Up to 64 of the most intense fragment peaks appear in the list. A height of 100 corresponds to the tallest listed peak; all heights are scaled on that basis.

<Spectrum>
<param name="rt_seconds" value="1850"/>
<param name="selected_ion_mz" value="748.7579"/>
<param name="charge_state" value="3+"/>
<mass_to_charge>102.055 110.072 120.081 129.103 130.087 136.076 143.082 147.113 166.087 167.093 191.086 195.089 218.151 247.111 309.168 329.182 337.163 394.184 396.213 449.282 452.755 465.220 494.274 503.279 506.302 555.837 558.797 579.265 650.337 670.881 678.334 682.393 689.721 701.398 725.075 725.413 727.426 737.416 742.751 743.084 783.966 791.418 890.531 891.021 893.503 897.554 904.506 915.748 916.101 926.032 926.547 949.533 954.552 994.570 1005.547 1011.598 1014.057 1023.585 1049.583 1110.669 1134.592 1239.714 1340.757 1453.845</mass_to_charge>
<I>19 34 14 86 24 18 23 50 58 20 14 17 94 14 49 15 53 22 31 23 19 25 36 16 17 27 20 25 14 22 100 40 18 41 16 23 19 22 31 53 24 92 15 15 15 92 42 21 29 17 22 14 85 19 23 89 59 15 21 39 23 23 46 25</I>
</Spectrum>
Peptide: AAGHGANVIITEVNPIRALEAK (99%)
PTMs: none
Formula: C98H166N30O30
Monoisotopic mass: 2243.2386 Da
Error: +5.9 ppm
Cleavages seen: 17 of 21
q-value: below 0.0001
Species: Methanococcus maripaludis
Order not fixed by the main ion series: P15-L19
Assigned peaks:
678.334 b(8)
218.151 y(2)
897.554 y(8)
791.418 b(9)
1011.598 y(9)
129.103 y(1)-H2O
954.552 y(18)++
1014.057 b(20)++
743.084 parent-NH3+++
337.163 b(4)
147.113 y(1)
309.168 a(4)
1340.757 y(12)
904.506 b(10)
701.398 y(20)+++
682.393 y(19)+++
1110.669 y(10)
494.274 b(11)-H2O++
110.072 H immonium
742.751 parent-H2O+++
396.213 b(9)++
555.837 y(10)++
1453.845 y(13)
579.265 b(7)
465.220 b(6)
130.087 y(1)-NH3
783.966 y(14)++
1134.592 b(12)
1239.714 y(11)
449.282 y(8)++
725.413 y(21)+++ isotope
143.082 b(2)
1005.547 b(11)
670.881 y(12)++
394.184 b(5)
1049.583 b(21)++
558.797 b(12)-H2O++
167.093 internal GH-CO
727.426 y(13)++
452.755 b(10)++
994.570 y(9)-NH3
102.055 E immonium
506.302 y(9)++
195.089 internal GH
503.279 b(11)++
725.075 y(21)+++
890.531 y(16)++
329.182 y(3)-H2O
949.533 b(19)++
650.337 a(8)

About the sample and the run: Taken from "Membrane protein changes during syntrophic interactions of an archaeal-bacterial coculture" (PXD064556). Species in the dataset: Nitratidesulfovibrio vulgaris str. Hildenborough and Methanococcus maripaludis S2. Conditions of this sample: treatment: monoculture; material: whole cells; medium: CCMA medium, anaerobic, 37 °C; time: stationary phase. The peptides result from digestion with trypsin. Acquired on Orbitrap Exploris 480 with HCD.